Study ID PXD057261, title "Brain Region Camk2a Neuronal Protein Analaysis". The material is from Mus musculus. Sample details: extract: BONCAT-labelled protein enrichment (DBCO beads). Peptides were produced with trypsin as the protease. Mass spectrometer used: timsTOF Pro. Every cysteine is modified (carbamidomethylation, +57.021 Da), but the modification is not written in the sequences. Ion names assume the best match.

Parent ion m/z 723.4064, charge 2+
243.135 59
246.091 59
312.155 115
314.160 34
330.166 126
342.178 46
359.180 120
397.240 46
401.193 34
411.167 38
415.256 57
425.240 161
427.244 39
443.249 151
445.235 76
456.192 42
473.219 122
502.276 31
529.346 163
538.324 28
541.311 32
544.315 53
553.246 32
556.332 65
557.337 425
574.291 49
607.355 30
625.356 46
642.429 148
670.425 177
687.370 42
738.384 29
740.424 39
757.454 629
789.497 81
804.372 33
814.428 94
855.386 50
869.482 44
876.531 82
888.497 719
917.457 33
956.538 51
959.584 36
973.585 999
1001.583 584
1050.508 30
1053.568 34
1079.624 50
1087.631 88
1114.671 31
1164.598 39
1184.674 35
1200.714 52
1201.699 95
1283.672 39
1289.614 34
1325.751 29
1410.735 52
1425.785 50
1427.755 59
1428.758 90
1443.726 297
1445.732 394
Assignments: 529.35 y5, 642.43 y6, 789.50 y7, 876.53 y8, 973.59 y9, 1087.63 y10, 544.32 y10²⁺, 1200.71 y11, 246.09 b2, 473.22 b4, 804.37 b7, 917.46 b8, 456.19 b4-NH3, 553.25 b5-NH3, 342.18 NLN internal
Candidates:
  MNLNPSFLGIALR, 99%
Chemical formula: C65H108N18O17S; Error: +8.4 ppm; Bond coverage: 7 of 12; Protein match: Polyisoprenoid diphosphate/phosphate phosphohydrolase PLPP6 (Plpp6, Q9D4F2); Protein positions: 89-101; Taxon: Mus musculus; Neutral mass: 1444.798 Da
Probably co-isolated: IESILMSLPLTAR (2+), giving 243.14 b2, 330.17 b3, 443.25 b4, 556.33 b5, 670.43 y6, 757.45 y7, 888.50 y8, 1001.58 y9, 1114.67 y10, 1201.70 y11